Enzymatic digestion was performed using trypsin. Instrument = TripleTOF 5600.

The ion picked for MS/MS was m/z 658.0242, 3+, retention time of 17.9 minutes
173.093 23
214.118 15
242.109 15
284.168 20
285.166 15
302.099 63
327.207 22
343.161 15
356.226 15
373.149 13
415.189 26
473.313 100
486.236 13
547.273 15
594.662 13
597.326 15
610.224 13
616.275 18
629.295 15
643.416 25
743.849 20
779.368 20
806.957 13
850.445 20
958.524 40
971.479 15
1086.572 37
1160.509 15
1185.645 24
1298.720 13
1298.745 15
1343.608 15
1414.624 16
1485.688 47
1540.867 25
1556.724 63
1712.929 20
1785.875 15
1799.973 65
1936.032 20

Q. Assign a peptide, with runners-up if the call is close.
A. ATSTAELLVQGEEAVPTKK (99%)

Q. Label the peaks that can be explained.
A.
473.31 → y4
643.42 → y6 +AV
958.52 → y9 +GEE
1086.57 → y10 +Q
1185.65 → y11 +V
1298.72 → y12 +L
1540.87 → y14 +EL
1712.93 → y16 +TA
1799.97 → y17 +S
173.09 → b2 +AT
242.11 → b3-H2O
343.16 → b4-H2O

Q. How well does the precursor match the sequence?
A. The calculated value is m/z 658.0248, and the resulting error is -0.8 ppm.

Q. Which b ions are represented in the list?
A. b2.

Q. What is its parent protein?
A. Ig-like domain-containing protein (A0A8C4IEW4), residues 185 to 203.

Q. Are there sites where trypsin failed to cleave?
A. After K18; 1 in total.